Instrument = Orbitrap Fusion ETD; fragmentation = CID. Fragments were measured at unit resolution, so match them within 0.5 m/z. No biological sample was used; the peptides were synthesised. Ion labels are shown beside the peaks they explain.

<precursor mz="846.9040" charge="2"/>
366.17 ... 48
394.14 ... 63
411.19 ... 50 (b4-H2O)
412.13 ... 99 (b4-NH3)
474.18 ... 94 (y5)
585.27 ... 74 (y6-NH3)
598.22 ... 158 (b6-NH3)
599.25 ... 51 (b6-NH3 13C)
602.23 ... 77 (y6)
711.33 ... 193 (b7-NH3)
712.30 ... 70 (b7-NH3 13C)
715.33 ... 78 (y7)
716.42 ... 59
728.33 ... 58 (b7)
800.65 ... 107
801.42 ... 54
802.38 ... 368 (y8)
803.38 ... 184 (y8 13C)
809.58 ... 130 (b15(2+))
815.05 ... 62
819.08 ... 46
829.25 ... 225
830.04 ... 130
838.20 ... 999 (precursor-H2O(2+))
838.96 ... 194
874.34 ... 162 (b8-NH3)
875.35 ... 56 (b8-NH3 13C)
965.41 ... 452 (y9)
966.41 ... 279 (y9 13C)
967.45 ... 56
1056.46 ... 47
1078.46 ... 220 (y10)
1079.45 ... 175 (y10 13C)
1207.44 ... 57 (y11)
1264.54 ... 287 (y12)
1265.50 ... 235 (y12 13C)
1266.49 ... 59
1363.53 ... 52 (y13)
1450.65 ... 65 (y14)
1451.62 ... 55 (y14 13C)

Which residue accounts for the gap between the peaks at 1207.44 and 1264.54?
Difference 57.10, in line with glycine (G) (residue mass 57.02).

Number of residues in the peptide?
It contains 16 residues.

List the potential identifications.
QNSVGEIYSLQGHGFG
Estimated confidence: firm, 99%

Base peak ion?
The m/z 838.20 peak is precursor-H2O(2+), meaning the whole peptide after loss of water.